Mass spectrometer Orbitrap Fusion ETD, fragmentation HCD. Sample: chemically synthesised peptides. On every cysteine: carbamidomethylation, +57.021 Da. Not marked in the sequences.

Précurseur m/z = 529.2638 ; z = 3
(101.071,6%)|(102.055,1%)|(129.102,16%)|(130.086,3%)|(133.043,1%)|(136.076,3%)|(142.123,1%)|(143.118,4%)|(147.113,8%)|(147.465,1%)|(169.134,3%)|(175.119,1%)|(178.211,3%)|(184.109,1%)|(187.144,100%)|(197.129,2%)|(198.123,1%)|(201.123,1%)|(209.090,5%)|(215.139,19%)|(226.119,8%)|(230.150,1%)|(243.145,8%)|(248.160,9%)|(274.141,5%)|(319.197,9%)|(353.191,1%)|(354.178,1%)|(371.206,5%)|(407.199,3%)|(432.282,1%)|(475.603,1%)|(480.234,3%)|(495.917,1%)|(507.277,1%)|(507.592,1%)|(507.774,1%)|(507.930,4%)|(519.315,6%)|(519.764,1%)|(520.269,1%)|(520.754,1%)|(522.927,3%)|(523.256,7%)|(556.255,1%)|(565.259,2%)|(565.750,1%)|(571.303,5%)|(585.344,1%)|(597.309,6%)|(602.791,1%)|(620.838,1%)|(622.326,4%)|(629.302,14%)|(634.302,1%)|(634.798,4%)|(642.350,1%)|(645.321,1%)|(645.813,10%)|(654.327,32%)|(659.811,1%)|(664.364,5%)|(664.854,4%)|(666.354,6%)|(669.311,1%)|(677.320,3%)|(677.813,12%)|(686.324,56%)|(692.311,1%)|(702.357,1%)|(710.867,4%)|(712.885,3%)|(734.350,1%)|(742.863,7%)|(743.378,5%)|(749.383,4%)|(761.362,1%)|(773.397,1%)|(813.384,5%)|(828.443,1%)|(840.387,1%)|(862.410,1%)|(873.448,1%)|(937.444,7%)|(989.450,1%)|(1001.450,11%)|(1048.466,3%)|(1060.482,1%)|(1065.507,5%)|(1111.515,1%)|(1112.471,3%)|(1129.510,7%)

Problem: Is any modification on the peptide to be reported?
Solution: Yes, the peptide has oxidation on M8 and oxidation on M9.

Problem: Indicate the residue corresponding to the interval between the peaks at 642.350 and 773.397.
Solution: The two peaks differ by 131.047; this matches methionine (M), residue mass 131.040.

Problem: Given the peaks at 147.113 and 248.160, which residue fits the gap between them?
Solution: Gap: 101.047 | Match: threonine (T) | Residue mass: 101.048

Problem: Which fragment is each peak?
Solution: {"y_1 +K": 147.11, "y_2 +T": 248.16, "y_3 +A": 319.20, "y_4 +I": 432.28, "y_5 +S": 519.32, "y_6 +M[Oxidation]": 666.35, "y_7 +M[Oxidation]": 813.38, "y_7++": 407.20, "y_9 +GM": 1001.45, "y_10 +Q": 1129.51, "y_10++": 565.26, "y_11++ +K": 629.30, "y_12++ +N": 686.32, "y_13++ +L": 742.86, "b_2 +TL": 215.14, "b_6": 642.35, "b_7 +M": 773.40, "b_11++": 634.30, "y_1-H2O": 129.10, "y_1-NH3": 130.09, "y_2-H2O": 230.15, "y_7-CH4SO": 749.38, "y_9-CH4SO": 937.44, "y_10-CH4SO": 1065.51, "y_10-NH3": 1112.47, "y_10-H2O++": 556.26, "y_11-CH4SO++": 597.31, "y_12-CH4SO++": 654.33, "y_12-H2O++": 677.32, "y_12-NH3++": 677.81, "y_13-CH4SO++": 710.87, "y_13-NH3++": 734.35, "b_2-H2O": 197.13, "a_2": 187.14, "p-CH4SO+++": 507.93, "p-H2O+++": 523.26, "SI internal": 201.12, "NK internal": 243.15, "NKQ internal": 371.21, "Q immonium": 101.07}

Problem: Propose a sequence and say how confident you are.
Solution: TLNKQGMM[Oxidation]M[Oxidation]SIATK
Est. probability: 99%